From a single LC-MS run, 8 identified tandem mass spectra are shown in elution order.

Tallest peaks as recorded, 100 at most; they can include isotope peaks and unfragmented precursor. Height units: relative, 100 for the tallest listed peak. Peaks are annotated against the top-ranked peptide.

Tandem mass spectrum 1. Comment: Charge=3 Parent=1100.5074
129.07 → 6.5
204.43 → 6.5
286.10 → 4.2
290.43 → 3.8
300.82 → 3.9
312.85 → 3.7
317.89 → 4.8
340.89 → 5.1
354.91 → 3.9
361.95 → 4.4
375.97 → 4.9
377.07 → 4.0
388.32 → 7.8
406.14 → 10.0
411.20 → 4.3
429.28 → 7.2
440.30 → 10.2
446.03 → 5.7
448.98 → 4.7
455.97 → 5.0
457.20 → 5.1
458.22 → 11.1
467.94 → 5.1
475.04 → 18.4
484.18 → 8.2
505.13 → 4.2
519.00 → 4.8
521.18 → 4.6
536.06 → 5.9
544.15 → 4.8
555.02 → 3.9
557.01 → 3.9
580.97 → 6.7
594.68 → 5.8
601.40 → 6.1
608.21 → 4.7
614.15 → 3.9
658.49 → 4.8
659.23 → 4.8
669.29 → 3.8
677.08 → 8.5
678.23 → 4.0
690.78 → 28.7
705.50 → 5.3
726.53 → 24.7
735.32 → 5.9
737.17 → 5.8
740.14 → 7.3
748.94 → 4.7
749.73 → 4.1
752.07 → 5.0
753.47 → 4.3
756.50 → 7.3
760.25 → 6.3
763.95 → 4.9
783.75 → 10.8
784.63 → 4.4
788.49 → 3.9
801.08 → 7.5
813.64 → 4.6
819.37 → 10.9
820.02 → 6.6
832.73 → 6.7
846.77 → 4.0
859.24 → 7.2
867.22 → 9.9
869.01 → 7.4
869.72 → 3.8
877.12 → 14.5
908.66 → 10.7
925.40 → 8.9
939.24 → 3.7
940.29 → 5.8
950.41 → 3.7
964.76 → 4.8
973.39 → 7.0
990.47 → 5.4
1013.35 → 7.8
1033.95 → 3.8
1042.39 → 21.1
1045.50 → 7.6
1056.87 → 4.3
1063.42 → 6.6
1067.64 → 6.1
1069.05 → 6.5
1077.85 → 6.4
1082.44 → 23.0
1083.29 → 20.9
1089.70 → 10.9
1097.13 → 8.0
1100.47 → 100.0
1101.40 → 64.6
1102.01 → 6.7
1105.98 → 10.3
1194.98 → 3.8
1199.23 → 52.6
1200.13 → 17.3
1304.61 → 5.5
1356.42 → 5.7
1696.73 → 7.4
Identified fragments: y4+ (406.14); y6+ (608.21); y12++ (614.15); y14++ (690.78); y15++ (726.53); y17++ (819.37); y18++ (877.12); y21++ (1013.35); y23++ (1077.85); y24++ (1105.98); y26++ (1199.23); y29++ (1356.42); b4+ (375.97); b5+ (475.04); b19++ (867.22); y1-H2O+ (129.07); y24-H2O++ (1097.13); b5-H2O+ (457.20); b5-NH3+ (458.22); b7-NH3+ (659.23); y22++ or y33+++ (1042.39)
First choice: SSSNVNSQVGEGAGSSVDADAPGKNSTTSTTTASK (0.99)
Backbone bonds with an ion: 15 of 34

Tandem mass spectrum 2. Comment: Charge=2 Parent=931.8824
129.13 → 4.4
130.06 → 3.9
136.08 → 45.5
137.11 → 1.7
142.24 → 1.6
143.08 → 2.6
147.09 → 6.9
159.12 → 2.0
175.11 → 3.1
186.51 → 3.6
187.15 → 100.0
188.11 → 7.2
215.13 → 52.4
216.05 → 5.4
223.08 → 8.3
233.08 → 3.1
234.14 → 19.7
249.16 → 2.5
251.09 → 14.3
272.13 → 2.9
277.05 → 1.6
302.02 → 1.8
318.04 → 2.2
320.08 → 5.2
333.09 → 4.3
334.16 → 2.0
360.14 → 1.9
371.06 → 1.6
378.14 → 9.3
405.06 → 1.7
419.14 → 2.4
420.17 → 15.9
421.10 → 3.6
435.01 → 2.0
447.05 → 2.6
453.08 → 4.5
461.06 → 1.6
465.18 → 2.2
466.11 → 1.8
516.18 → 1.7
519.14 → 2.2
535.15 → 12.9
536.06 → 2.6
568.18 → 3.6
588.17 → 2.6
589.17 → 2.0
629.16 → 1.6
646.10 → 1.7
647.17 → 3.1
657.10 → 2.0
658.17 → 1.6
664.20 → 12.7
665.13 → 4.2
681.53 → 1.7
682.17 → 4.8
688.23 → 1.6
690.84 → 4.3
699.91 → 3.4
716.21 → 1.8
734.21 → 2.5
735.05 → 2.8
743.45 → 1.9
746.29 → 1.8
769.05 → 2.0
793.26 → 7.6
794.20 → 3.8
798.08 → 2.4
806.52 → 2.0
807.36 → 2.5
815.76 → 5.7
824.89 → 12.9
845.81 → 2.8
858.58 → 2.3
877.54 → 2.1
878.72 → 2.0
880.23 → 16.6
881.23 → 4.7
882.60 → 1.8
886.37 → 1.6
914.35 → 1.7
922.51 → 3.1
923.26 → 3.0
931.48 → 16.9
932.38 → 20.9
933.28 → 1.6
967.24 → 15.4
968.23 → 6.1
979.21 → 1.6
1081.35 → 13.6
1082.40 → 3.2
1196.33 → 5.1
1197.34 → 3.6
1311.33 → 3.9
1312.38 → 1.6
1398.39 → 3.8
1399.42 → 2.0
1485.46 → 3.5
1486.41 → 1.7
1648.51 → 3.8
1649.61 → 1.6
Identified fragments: y1+ (147.09); y2+ (234.14); y3+ (420.17); y4+ (535.15); y5+ (664.20); y6+ (793.26); y7+ (880.23); y8+ (967.24); y9+ (1081.35); y10+ (1196.33); y12+ (1398.39); y12++ (699.91); y13+ (1485.46); y14+ (1648.51); y14++ (824.89); b2+ (215.13); b3+ (378.14); b4+ (465.18); b3-H2O+ (360.14); b4-H2O+ (447.05); a2+ (187.15); imm(Y) (136.08); y3+ 13C (421.10); y4+ 13C (536.06); y5+ 13C (665.13); y6+ 13C (794.20); y8+ 13C (968.23); y9+ 13C (1082.40); y10+ 13C (1197.34); y12+ 13C (1399.42); y13+ 13C (1486.41); y14+ 13C (1649.61)
First choice: TIYSSDDNSSEEDWSK (0.99)
Backbone bonds with an ion: 13 of 15

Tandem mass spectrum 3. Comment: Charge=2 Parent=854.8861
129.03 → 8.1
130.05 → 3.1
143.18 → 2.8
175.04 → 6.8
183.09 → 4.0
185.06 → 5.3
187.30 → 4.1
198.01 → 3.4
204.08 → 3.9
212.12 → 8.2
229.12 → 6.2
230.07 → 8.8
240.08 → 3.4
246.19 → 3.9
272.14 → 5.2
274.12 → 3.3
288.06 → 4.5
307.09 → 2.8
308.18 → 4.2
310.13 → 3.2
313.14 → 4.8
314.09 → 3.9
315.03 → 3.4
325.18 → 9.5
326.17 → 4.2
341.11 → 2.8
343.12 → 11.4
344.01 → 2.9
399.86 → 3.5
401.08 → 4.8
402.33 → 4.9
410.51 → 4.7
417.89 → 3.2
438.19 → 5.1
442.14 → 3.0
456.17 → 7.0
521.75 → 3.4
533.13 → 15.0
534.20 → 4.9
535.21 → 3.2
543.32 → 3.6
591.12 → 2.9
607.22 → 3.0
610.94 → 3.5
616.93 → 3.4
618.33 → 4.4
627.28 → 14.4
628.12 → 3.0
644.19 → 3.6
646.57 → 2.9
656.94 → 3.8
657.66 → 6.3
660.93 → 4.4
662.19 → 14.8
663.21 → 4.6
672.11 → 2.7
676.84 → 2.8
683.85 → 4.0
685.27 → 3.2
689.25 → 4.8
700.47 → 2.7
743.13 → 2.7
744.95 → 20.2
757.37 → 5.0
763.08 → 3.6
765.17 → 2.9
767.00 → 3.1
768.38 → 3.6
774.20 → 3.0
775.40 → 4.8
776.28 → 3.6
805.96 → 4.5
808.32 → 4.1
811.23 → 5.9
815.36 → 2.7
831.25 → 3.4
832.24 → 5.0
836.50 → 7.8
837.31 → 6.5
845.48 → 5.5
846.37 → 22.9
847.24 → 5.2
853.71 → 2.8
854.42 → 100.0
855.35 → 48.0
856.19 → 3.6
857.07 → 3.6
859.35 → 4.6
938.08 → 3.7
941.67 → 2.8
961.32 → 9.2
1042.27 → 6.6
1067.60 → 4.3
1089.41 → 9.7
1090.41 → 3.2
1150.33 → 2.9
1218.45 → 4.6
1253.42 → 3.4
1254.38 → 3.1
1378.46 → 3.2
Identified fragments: y1+ (175.04); y2+ (274.12); y4+ (533.13); y5+ (662.19); y6+ (775.40); y7+ (846.37); y8+ (961.32); y9+ (1089.41); y10+ (1218.45); y11+ (1378.46); y5-H2O+ (644.19); b2-H2O+ (185.06); y4+ 13C (534.20); y5+ 13C (663.21); y7+ 13C (847.24); y9+ 13C (1090.41)
First choice: TTQC(+57.02)EQDALEMQVR (0.99)
Backbone bonds with an ion: 10 of 13

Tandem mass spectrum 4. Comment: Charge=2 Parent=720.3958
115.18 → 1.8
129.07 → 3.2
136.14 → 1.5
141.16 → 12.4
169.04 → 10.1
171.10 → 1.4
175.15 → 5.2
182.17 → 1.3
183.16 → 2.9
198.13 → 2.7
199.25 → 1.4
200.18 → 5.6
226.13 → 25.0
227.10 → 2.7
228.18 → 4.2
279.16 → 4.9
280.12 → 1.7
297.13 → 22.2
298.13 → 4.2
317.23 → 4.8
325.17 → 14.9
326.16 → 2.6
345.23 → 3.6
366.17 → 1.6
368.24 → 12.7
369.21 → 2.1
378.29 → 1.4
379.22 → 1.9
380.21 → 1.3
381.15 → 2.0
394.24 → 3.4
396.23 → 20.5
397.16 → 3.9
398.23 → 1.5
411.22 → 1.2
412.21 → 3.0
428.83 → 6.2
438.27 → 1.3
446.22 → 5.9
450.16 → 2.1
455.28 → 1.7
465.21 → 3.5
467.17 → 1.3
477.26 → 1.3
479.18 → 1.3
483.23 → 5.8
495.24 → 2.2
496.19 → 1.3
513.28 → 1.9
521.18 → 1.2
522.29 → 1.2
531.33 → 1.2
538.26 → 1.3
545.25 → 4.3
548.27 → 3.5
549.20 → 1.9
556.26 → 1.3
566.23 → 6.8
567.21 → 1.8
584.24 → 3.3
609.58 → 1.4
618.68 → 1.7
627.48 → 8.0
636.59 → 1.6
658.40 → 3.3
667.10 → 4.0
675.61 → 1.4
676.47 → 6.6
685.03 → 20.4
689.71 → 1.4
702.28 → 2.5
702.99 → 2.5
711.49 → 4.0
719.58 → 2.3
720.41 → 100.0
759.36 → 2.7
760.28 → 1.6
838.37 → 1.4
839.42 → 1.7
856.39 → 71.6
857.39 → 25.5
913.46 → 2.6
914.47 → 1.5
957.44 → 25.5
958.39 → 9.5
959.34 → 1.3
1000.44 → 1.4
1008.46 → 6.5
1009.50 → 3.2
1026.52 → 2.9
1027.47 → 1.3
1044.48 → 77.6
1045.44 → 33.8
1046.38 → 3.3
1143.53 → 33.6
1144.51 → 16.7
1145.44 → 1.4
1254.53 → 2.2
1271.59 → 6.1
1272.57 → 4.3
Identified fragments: y1+ (175.15); y3+ (317.23); y4+ (446.22); y5+ (545.25); y6+ (658.40); y8+ (857.39); y8-H2O+ (839.42); b3-NH3+ (279.16); b5-NH3+ (465.21); b6-NH3+ (566.23); b6-NH3+ 13C (567.21)
First choice: (-17.03)-QLADATAKLVEAAR (0.90)
Backbone bonds with an ion: 6 of 13

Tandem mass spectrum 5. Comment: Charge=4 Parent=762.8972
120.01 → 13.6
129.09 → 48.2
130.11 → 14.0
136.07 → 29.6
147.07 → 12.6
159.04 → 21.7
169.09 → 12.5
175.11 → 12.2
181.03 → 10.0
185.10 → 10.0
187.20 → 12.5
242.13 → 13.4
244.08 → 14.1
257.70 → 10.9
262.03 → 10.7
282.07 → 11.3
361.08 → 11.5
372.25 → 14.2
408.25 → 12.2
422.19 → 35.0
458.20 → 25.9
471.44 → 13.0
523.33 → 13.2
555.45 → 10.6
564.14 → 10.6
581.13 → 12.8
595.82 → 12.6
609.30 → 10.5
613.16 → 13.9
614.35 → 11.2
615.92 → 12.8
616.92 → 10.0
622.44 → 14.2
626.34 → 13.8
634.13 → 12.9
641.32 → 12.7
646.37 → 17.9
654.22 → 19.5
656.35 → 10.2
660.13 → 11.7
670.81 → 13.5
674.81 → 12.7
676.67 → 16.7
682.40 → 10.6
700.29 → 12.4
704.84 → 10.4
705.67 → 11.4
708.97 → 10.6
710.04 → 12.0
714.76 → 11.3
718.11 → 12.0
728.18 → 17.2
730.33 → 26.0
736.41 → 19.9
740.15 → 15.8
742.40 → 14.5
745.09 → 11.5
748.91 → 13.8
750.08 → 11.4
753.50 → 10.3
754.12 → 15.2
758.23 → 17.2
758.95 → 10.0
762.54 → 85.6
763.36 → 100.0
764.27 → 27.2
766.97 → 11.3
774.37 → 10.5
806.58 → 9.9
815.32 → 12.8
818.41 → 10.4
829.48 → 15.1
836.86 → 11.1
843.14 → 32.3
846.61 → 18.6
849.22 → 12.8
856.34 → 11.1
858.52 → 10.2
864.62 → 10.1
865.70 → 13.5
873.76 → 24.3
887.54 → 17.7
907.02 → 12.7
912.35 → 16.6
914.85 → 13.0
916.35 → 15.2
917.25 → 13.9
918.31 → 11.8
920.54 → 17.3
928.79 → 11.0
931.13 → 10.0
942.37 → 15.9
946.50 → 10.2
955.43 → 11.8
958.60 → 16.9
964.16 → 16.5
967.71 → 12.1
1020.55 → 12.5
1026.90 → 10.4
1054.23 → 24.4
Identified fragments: y1+ (147.07); y2+ (262.03); y3+ (361.08); y4+ (458.20); y19++ (1054.23); b3++ (175.11); b7+ (843.14); b7++ (422.19); b8+ (942.37); b14++ (774.37); y1-H2O+ (129.09); y2-H2O+ (244.08); imm(F) (120.01); imm(Y) (136.07)
First choice: KGYEEVHVPALKPVPFDANEELQPVDK (0.99)
Backbone bonds with an ion: 8 of 26

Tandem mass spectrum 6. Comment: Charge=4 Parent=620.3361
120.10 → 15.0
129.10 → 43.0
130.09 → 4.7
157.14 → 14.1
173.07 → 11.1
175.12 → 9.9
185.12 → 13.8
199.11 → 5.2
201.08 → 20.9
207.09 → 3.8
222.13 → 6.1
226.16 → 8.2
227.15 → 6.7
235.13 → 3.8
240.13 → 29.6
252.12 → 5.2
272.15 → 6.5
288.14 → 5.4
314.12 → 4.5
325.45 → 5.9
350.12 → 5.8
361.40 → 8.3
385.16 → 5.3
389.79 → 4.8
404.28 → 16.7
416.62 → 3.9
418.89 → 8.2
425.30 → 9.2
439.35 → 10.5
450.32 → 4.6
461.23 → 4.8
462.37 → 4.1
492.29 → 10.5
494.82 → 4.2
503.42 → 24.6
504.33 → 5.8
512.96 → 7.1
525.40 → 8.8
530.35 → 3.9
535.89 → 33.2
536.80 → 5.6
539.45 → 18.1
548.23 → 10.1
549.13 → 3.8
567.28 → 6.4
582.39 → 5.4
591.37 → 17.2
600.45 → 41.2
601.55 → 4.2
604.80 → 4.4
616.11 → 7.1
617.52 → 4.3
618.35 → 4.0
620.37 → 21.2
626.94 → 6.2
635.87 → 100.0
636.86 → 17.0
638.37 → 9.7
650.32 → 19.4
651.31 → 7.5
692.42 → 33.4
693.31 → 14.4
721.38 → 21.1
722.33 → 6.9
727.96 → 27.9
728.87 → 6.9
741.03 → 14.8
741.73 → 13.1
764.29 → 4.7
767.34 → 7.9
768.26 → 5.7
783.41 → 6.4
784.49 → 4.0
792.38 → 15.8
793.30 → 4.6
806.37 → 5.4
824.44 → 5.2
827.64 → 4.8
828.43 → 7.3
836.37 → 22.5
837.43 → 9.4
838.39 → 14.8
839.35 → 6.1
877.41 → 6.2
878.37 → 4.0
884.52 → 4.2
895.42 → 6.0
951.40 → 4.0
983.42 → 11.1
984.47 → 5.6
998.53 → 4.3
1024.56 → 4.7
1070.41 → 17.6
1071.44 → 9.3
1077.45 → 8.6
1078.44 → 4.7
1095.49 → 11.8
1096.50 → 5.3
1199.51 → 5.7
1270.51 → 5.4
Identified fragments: y1+ (175.12); y3+ (404.28); y4+ (503.42); y5+ (650.32); y6+ (721.38); y6++ (361.40); y7+ (836.37); y7++ (418.89); y8+ (983.42); y8++ (492.29); y9+ (1070.41); y9++ (535.89); y10+ (1199.51); y10++ (600.45); y11+ (1270.51); y11++ (635.87); y12++ (692.42); y13++ (727.96); y14++ (792.38); y16++ (884.52); y18++ (998.53); y20+++ (741.03); b5+ (582.39); b7+ (824.44); b8+ (895.42); b9+ (1024.56); b10+ (1095.49); y1-H2O+ (157.14); b2-H2O+ (240.13); b7-H2O+ (806.37); b8-H2O+ (877.41); b10-H2O+ (1077.45); b10++ or b15+++ (548.23); imm(F) (120.10); y4+ 13C (504.33); y5+ 13C (651.31); y6+ 13C (722.33); y7+ 13C (837.43); y8+ 13C (984.47); y9+ 13C (1071.44); b10+ 13C (1096.50)
First choice: EKPKVELAEAIAESFDAFVTKR (0.99)
Backbone bonds with an ion: 18 of 21

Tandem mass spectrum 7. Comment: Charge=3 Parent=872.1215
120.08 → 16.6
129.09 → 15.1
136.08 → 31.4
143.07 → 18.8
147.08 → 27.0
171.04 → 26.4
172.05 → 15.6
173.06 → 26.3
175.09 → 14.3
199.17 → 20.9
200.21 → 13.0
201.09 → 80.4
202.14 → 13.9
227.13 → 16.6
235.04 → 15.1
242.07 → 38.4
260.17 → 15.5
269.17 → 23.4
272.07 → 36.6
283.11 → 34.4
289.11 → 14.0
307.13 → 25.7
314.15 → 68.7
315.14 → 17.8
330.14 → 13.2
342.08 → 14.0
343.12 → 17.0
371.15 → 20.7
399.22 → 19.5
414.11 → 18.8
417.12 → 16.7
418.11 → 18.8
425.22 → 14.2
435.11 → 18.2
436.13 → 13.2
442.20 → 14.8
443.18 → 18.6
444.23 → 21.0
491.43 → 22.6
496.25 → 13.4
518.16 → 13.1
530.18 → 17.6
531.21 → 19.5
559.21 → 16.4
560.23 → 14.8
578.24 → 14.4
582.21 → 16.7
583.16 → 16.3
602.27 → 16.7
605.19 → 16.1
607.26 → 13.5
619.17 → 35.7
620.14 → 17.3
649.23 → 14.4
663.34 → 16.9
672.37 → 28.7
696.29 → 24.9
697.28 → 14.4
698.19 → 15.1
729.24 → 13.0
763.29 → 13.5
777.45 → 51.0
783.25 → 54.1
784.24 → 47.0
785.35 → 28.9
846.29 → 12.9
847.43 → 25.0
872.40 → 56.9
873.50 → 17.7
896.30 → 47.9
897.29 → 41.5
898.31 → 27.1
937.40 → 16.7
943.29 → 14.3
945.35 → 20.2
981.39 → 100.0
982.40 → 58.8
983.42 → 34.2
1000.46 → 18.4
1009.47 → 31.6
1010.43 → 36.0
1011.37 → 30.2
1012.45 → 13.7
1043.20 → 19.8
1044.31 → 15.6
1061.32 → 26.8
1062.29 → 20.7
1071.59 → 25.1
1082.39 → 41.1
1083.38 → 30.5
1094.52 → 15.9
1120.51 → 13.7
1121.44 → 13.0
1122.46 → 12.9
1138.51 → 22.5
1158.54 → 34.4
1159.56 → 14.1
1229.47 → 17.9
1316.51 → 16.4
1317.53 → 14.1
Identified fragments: y1+ (147.08); y2+ (260.17); y4+ (444.23); y5+ (559.21); y9+ (1000.46); y10+ (1071.59); y11+ (1158.54); y15++ (777.45); y21++ (1082.39); b7+ (619.17); b11+ (1061.32); y2-H2O+ (242.07); b6-H2O+ (530.18); b8-H2O+ (698.19); b10-NH3+ (943.29); b14-H2O++ (663.34); b16-H2O++ (763.29); b11++ or b6-NH3+ (531.21); y6+ or b14++ (672.37); b15++ or y14++ (729.24); b7+ 13C (620.14); b11+ 13C (1062.29); y11+ 13C (1159.56)
First choice: QAHGGPAPEDTPGQLSAQSLIDAIIK (0.99)
Backbone bonds with an ion: 10 of 25

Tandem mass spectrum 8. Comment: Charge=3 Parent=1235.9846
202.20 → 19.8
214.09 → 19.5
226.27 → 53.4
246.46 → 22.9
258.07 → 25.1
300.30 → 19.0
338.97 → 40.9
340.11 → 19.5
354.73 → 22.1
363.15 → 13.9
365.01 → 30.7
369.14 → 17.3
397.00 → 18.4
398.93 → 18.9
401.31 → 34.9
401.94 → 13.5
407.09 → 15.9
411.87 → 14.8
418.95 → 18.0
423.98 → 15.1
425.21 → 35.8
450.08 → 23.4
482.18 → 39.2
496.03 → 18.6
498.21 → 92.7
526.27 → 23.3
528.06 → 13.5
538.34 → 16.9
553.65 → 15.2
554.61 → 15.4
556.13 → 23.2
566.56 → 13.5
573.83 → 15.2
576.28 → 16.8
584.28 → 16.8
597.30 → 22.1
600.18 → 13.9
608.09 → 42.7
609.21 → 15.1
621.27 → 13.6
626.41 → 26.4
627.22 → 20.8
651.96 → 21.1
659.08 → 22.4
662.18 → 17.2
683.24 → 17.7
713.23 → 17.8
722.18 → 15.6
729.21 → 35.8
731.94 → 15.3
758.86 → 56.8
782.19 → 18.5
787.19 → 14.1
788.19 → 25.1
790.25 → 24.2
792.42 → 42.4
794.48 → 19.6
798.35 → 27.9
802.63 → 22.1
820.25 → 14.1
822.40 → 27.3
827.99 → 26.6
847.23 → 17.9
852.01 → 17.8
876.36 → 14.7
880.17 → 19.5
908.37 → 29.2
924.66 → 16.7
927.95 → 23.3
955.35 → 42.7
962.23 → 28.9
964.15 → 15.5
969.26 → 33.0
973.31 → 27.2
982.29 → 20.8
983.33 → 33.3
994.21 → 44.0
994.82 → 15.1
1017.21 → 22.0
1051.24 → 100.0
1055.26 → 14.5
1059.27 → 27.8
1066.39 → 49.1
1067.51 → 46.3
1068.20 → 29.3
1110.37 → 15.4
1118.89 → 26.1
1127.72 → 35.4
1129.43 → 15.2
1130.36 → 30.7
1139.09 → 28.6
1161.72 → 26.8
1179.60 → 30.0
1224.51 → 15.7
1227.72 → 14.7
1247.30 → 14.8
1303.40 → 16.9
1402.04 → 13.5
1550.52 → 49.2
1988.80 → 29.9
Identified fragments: y3+ (401.31); y4+ (498.21); y5+ (597.30); y6++ (365.01); y9+ (969.26); y10+ (1066.39); y11+ (1179.60); y13++ (729.21); y18++ (994.21); y22++ (1227.72); b8+ (787.19); b10+ (983.33); b20+ (1988.80); b20++ (994.82); b5-H2O+ (496.03); a13+ (1224.51)
First choice: LVDGESGEPVVIGEPQIPTAPYYDLPAGLMVPLIR (0.90)
Backbone bonds with an ion: 13 of 34

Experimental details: The study's record names Drosophila melanogaster and Homo sapiens. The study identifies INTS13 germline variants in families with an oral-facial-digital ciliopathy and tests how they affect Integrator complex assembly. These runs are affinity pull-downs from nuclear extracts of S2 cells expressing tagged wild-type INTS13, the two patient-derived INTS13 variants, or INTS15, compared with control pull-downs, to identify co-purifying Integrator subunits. Recorded for this sample: strain: S2. Protease: trypsin. The measurements were made on Orbitrap Fusion. Fragment m/z values are accurate only to about 0.5.